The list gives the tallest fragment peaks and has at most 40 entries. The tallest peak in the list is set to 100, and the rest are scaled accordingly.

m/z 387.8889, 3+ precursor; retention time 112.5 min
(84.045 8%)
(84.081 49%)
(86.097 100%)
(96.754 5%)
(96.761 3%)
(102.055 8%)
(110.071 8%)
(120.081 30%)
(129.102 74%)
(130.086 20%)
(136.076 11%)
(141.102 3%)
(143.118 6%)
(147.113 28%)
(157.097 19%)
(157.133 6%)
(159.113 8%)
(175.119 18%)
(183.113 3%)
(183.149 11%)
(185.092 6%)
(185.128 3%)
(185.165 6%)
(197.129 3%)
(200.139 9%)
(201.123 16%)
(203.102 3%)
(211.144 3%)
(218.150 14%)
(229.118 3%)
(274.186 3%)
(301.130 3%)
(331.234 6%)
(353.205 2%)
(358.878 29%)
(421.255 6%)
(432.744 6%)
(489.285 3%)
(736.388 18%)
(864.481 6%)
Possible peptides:
1. SPLKFEEIAK (confidence 0.99)
Modifications: none; Molecular formula: C54H88N12O16; Theoretical neutral mass: 1160.6441 Da; Precursor error: +0.6 ppm; From protein: RNA helicase (TRIADDRAFT_55837, B3RW01); Precursor neutral mass: 1160.645 Da; Order not shown by the fragments: F5-E7
Ion assignments:
(84.045 8%) imm. E-H2O
(84.081 49%) imm. K-NH3
(86.097 100%) imm. L/I
(96.754 5%) ?
(96.761 3%) ?
(102.055 8%) imm. E
(110.071 8%) ?
(120.081 30%) imm. F
(129.102 74%) y1-H2O
(130.086 20%) y1-NH3
(136.076 11%) ?
(141.102 3%) ?
(143.118 6%) ?
(147.113 28%) y1
(157.097 19%) a2
(157.133 6%) internal-IA-CO
(159.113 8%) ?
(175.119 18%) ?
(183.113 3%) ?
(183.149 11%) internal-PL-CO
(185.092 6%) b2
(185.128 3%) internal-IA
(185.165 6%) ?
(197.129 3%) ?
(200.139 9%) y2-H2O
(201.123 16%) y2-NH3
(203.102 3%) ?
(211.144 3%) internal-PL
(218.150 14%) y2
(229.118 3%) ?
(274.186 3%) ?
(301.130 3%) ?
(331.234 6%) y3
(353.205 2%) ?
(358.878 29%) y9^3
(421.255 6%) ?
(432.744 6%) y7^2
(489.285 3%) y8^2
(736.388 18%) y6
(864.481 6%) y7

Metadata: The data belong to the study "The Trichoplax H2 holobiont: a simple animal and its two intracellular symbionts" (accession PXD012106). Sample from Trichoplax sp. H2. Conditions of this sample: material: whole animals. Enzymatic digestion was performed using trypsin. The mass spectrometer used was Q Exactive, with HCD as the fragmentation method.